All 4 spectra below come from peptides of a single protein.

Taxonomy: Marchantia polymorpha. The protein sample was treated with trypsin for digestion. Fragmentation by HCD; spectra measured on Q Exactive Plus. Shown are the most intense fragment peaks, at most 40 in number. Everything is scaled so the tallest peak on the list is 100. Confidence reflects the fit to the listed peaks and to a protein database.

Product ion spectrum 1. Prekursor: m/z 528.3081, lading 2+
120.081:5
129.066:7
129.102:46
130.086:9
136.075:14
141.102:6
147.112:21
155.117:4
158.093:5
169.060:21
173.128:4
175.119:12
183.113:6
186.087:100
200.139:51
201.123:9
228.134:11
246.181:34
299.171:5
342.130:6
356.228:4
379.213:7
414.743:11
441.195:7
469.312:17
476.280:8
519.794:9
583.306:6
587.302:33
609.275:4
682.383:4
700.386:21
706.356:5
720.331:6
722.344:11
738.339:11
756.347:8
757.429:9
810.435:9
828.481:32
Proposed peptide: NIKLPEDVK, probability 0.99
Explained peaks:
129.102,y1-H2O
130.086,y1-NH3
147.112,y1
200.139,a2
228.134,b2
246.181,y2
342.130,internal PED
356.228,b3
414.743,y7++
441.195,internal PEDV
469.312,b4
519.794,p-NH3++
587.302,y5
700.386,y6
810.435,b7
828.481,y7

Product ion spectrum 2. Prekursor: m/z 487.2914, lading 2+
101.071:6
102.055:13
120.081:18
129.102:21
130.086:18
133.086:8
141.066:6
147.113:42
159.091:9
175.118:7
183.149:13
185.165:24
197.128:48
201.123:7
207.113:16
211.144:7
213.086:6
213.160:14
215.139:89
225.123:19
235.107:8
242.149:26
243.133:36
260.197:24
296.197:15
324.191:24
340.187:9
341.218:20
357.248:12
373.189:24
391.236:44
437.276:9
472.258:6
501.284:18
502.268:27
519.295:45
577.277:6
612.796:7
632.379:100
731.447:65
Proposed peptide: ELVLQMLK, probability 0.99
Explained peaks:
101.071,immonium Q
102.055,a1
129.102,y1-H2O
130.086,y1-NH3
147.113,y1
185.165,internal LV-CO
213.160,internal LV
215.139,a2
225.123,b2-H2O
242.149,internal LQ
243.133,b2
260.197,y2
324.191,b3-H2O
341.218,internal VLQ
373.189,internal LQM
391.236,y3
437.276,b4-H2O
472.258,internal VLQM
501.284,y4-H2O
502.268,y4-NH3
519.295,y4
632.379,y5
731.447,y6

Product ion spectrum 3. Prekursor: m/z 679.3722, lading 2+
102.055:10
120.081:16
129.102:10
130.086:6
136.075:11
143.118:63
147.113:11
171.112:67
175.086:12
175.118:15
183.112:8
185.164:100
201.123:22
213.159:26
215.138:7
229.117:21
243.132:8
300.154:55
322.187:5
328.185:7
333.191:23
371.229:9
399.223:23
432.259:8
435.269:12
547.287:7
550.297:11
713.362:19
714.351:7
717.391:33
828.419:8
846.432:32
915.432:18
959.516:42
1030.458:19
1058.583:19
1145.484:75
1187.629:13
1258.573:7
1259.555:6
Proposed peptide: AVEVIEGLDVWK, probability 0.99
Explained peaks:
102.055,immonium E
129.102,y1-H2O
130.086,y1-NH3
143.118,a2
147.113,y1
171.112,b2
185.164,internal VI-CO
201.123,internal VE-CO
213.159,internal VI
215.138,internal IE-CO
229.117,internal VE
243.132,internal IE
300.154,b3
328.185,internal VEV
333.191,y2
371.229,a4
399.223,b4
432.259,y3
547.287,y4
717.391,y6
828.419,y7-H2O
846.432,y7
959.516,y8
1058.583,y9
1187.629,y10

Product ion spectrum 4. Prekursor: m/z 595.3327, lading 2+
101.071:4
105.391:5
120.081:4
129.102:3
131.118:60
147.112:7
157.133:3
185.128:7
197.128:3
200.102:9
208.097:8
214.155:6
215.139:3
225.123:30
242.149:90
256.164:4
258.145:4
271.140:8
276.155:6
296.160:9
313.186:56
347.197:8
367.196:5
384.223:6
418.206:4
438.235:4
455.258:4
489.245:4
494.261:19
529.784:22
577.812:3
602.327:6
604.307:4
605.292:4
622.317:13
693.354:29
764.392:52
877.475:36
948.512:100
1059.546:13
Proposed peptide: LQALAAQFAEK, probability 0.99
Explained peaks:
101.071,immonium Q
120.081,immonium F
129.102,y1-H2O
147.112,y1
157.133,internal AL-CO
185.128,internal AL
200.102,internal QA
214.155,a2
225.123,b2-NH3
242.149,b2
256.164,internal ALA
258.145,y2-H2O
271.140,internal AAQ
276.155,y2
296.160,b3-NH3
313.186,b3
384.223,internal QALA
418.206,internal AAQF
494.261,y4
529.784,y10-H2O++
604.307,y5-H2O
605.292,y5-NH3
622.317,y5
693.354,y6
764.392,y7
877.475,y8
948.512,y9
1059.546,y10-NH3

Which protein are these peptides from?
Eukaryotic translation initiation factor 3 subunit C (AXG93_1247s1120, A0A176WN22).

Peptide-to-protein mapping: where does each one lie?
NIKLPEDVK (477-485), AVEVIEGLDVWK (714-725), ELVLQMLK (731-738), LQALAAQFAEK (810-820).

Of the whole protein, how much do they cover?
40 of the 981 residues, or 4%.